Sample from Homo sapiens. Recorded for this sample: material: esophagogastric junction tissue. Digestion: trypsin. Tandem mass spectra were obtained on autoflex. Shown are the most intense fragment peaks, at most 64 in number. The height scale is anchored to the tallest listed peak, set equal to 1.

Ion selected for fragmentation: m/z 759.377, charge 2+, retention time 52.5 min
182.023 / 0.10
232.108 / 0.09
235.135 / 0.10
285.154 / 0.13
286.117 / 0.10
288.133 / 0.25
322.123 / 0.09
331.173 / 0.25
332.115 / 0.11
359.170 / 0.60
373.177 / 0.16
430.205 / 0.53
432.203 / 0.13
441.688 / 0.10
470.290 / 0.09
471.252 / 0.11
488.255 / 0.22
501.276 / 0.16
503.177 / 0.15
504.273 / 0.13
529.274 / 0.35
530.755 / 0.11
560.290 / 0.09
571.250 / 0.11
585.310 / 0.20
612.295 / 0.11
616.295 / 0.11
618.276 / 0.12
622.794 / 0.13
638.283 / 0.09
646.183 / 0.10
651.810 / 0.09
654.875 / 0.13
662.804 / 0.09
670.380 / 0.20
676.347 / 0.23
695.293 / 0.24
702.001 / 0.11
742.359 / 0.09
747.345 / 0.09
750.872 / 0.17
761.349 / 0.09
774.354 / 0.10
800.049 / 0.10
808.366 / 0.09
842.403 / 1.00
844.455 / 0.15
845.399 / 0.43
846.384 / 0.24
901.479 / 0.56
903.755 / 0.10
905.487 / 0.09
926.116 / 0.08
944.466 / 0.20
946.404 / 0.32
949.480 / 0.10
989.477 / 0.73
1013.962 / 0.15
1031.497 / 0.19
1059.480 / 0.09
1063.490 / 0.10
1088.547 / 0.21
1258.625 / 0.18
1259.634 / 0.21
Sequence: (+26.02)-FGGAAVFPNQEQAR
ID confidence: 40%
Other possibilities: -
Neutral mass: 1516.739 Da
Assigned peaks: 842.40 is y7, 989.48 is y8, 359.17 is b4, 430.21 is b5, 529.27 is b6, 288.13 is b3, 331.17 is a4, 676.35 is b7, 1088.55 is y9, 750.87 is precursor-NH3²⁺, 501.28 is a6